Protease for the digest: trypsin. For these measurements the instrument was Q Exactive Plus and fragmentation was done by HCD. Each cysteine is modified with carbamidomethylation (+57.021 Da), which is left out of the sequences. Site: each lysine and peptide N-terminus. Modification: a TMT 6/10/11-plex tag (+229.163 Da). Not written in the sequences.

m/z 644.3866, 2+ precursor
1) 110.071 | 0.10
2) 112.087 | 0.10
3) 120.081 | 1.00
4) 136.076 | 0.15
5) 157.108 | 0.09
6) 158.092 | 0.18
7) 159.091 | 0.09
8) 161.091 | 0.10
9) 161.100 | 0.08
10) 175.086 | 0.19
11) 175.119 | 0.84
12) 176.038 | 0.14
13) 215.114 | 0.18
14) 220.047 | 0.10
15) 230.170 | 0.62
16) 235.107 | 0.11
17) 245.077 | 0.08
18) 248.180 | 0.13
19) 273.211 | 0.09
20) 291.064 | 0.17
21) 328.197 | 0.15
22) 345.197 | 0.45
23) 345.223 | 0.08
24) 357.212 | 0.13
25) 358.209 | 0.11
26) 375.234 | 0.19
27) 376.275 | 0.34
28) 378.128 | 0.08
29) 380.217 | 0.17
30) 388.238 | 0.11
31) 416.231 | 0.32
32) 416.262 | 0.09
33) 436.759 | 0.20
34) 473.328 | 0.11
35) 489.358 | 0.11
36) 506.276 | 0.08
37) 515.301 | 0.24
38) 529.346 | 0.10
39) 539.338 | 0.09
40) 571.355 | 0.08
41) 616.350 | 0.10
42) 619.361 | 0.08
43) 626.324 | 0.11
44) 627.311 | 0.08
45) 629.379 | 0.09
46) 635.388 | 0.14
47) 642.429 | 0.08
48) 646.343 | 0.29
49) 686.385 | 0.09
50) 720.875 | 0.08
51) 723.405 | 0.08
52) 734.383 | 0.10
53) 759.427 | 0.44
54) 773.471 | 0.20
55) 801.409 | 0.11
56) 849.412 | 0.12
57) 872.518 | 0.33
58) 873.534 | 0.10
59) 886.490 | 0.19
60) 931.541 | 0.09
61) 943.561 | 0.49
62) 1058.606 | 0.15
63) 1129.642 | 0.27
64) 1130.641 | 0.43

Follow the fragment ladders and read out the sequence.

With a charge of 2+, the precursor at m/z 644.3866 amounts to 1286.759 Da as a neutral molecule.

y series from the C-terminal end, starting value H2O + H+ (19.018):
y1 175.119: +156.101 = R
y3 345.223: +170.104 = a mass that would fit A + V, or G + L/I
y4 416.262: +71.039 = A
y5 529.346: +113.084 = L/I
y6 642.429: +113.083 = L/I
y7 773.471: +131.042 = M
MH+ exceeds the last y ion by 514.29, corresponding to a mass that would fit E + R, or V + W, after taking off the terminal +229.16

b series read N-terminus first; origin at a proton (1.007):
b1 345.197: +344.190 = D with the terminal +229.16
b2 416.231: +71.034 = A
b3 515.301: +99.070 = V
b4 646.343: +131.042 = M
b5 759.427: +113.084 = L/I
b6 872.518: +113.091 = L/I

Result: DAVMLLA(170.104 Da)R, incomplete where a mass is shown. Each L may be isoleucine.

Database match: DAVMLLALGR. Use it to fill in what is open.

- LG: calculated 170.106, observed 170.104
Calculated mass 1286.758 Da; observed 1286.759 Da.

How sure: very high
Fragment annotation: 175.119 y(1), 230.170 intact tag, 345.197 b(1), 759.427 b(5), 872.518 b(6), 416.231 b(2), 646.343 b(4), 515.301 b(3), 773.471 y(7), 215.114 y(2)-NH3, 158.092 y(1)-NH3, 328.197 y(3)-NH3, 388.238 a(2), 112.087 immonium R-NH3, 529.346 y(5), 157.108 y(1)-H2O, 416.262 y(4), 642.429 y(6), 345.223 y(3)